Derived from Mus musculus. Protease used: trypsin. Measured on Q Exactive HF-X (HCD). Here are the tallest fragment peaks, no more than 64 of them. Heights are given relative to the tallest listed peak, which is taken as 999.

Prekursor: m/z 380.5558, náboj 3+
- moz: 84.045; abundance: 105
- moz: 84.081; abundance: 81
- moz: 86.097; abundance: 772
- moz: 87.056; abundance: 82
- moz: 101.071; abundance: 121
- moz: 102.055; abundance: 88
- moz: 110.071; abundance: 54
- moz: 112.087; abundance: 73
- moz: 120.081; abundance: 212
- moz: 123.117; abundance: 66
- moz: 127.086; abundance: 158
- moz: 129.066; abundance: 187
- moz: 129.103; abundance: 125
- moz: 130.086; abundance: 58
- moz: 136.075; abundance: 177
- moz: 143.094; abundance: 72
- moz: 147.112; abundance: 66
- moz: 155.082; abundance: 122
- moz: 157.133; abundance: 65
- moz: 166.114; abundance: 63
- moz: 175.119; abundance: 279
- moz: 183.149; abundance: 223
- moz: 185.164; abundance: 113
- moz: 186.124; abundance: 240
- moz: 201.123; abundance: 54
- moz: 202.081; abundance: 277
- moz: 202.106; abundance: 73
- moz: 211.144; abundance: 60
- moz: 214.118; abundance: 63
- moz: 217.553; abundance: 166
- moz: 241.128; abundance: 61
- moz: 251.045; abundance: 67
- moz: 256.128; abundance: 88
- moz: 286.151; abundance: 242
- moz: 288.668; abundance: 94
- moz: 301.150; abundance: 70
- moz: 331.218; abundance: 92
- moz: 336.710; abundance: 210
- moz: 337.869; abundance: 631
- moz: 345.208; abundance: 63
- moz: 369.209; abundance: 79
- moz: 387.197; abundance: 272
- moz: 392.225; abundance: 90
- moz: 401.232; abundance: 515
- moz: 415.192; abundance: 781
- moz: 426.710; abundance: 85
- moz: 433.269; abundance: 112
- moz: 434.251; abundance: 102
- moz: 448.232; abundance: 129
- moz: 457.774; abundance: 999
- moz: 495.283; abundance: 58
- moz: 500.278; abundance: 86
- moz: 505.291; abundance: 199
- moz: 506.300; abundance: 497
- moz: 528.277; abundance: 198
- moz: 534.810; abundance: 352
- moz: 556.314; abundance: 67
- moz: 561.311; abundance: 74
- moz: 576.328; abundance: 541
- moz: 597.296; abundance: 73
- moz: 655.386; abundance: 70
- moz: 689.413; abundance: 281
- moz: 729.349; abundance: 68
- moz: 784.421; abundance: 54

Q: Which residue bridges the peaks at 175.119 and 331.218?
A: The gap comes to 156.099. The residue that fits is arginine (R), residue mass 156.101.

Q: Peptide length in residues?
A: Peptide length = 10 residues.

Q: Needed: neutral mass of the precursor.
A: Taking the proton mass 1.00728 off the m/z and then multiplying by 3 gives 1138.646 Da.

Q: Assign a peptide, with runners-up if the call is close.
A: AGPLEVLERR, 99%

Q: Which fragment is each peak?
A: immonium E-H2O (84.045) | immonium L/I (86.097) | a2 (101.071) | immonium E (102.055) | immonium R-NH3 (112.087) | b2 (129.066) | y2²⁺ (166.114) | y1 (175.119) | y2 (331.218) | y5²⁺ (336.710) | y8³⁺ (337.869) | y6-H2O²⁺ (392.225) | y6²⁺ (401.232) | y7²⁺ (457.774) | y8²⁺ (506.300) | y9²⁺ (534.810) | y4-NH3 (556.314) | y5-NH3 (655.386)
Probable co-eluting peptide: REELSNVLAAMRK [z=4] - y1 (147.112) | b2 (286.151) | b3 (415.192) | y3 (434.251) | y4 (505.291) | b4 (528.277) | y5 (576.328) | y6 (689.413) | b6 (729.349)